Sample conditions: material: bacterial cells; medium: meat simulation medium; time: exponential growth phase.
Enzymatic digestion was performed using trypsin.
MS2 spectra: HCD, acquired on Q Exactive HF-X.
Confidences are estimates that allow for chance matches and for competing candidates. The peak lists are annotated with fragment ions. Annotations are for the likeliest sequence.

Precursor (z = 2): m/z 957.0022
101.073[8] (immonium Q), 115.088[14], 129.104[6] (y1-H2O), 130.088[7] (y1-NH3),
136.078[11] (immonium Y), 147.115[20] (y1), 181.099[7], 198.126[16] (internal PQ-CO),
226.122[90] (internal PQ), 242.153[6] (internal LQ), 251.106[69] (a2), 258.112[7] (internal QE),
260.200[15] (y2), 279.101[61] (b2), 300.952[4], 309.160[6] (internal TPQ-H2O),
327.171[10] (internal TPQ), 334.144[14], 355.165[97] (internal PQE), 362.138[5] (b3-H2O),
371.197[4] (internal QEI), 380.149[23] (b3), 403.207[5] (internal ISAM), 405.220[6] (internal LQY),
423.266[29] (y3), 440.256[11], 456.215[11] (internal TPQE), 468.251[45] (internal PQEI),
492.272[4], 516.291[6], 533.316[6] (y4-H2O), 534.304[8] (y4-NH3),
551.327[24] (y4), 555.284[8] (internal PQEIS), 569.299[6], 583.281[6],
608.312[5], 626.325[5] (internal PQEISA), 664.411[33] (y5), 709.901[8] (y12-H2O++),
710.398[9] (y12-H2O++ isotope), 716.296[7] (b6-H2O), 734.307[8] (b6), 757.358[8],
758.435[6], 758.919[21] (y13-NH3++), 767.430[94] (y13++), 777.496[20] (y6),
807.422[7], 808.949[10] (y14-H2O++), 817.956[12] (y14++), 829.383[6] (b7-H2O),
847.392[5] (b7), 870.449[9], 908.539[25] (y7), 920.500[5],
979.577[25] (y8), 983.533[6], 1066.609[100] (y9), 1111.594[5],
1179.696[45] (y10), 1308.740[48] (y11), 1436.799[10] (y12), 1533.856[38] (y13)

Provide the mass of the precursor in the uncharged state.
The calculation (m/z − 1.00728) × 2 returns 1911.990 Da.

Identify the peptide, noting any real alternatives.
DYTPQEISAMILQYIK
Probability correct: 99%

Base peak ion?
You are looking at y9 at m/z 1066.609, which corresponds to the last 9 residues (SAMILQYIK), charge 1+.

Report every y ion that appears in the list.
y1, y2, y3, y4, y5, y6, y7, y8, y9, y10, y11, y12, y13 and y14.

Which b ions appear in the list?
b2, b3, b6 and b7.

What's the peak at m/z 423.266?
The peak at m/z 423.266 belongs to y3, i.e. the last 3 residues (YIK), charge 1+.